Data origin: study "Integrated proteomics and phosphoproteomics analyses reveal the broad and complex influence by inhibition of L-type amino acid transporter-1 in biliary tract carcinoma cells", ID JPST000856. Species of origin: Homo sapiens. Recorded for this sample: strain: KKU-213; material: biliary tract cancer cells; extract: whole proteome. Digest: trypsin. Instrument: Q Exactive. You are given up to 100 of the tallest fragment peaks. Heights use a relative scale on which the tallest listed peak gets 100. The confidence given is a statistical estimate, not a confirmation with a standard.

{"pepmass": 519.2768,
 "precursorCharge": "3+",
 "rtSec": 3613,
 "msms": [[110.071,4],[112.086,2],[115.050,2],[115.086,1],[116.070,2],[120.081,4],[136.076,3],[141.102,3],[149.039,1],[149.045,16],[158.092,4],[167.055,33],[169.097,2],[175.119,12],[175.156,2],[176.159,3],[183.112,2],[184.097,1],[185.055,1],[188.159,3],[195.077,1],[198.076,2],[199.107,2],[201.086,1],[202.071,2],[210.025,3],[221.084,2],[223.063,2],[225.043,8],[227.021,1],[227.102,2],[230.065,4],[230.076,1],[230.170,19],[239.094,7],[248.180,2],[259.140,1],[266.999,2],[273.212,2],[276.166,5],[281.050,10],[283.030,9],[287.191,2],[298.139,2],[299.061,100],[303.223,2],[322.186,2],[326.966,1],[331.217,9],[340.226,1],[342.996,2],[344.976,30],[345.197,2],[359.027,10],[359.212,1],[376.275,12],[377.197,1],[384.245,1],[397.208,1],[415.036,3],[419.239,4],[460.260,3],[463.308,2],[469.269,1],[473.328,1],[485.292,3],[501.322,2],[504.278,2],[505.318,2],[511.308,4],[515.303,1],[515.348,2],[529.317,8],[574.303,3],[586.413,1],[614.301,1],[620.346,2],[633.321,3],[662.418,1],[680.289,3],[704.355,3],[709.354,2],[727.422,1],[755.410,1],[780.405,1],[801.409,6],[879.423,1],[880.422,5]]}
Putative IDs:
1. [TMT6plex]-TPTPEPAEVETR: 90%
Monoisotopic mass: 1554.8092 Da; Precursor error: -0.4 ppm; Intensity explained: 19%; Source protein: Nuclear receptor-binding protein (NRBP1, Q9UHY1)
Fragment matches:
mz,ion
112.086,Imm-R-NH3
158.092,y1-NH3
175.119,y1
230.170,intact tag
259.140,y2-NH3
276.166,y2
303.223,a1
331.217,b1
501.322,a3
504.278,y4
511.308,b3-H2O
529.317,b3
633.321,y5
704.355,y6
727.422,a5
755.410,b5
801.409,y7